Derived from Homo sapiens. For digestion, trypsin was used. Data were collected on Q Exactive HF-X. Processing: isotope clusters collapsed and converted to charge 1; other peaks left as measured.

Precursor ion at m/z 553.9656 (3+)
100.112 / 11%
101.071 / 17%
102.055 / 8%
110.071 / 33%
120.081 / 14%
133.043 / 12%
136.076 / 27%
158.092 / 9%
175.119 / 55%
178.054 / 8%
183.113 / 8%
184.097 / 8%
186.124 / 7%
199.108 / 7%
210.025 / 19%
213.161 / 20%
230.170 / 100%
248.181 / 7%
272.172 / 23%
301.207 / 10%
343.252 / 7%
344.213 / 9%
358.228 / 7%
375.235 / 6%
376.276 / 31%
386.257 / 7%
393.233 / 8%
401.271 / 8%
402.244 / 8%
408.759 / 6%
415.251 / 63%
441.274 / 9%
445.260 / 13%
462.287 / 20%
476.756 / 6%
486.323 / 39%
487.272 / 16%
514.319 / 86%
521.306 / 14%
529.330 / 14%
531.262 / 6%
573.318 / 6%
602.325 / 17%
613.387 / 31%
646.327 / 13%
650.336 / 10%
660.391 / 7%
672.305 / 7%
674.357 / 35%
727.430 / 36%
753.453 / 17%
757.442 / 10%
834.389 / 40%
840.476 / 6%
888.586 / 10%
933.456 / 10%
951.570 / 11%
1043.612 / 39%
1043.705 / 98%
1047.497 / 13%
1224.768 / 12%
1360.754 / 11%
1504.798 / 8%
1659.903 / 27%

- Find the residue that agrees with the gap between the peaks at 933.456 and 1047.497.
  Gap of 114.041 observed, consistent with residue mass 114.043 for asparagine (N).

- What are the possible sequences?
  1) [TMT6plex]-ANVVNVC[Carbamidomethyl]GNQSIR (99%)

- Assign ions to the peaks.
  Imm-Q 101.071
Imm-C(cam) 133.043
y1-NH3+ 158.092
y1+ 175.119
tag ion 230.170
b1+ 301.207
y3+ 375.235
b2+ 415.251
a3+ 486.323
b3+ 514.319
b4+ 613.387
y6+ 674.357
b5+ 727.430
y7+ 834.389
y8+ 933.456
y9+ 1047.497

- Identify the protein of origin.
  Eosinophil cationic protein (RNASE3, P12724), residues 76 to 88.

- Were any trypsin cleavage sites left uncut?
  Count: 0.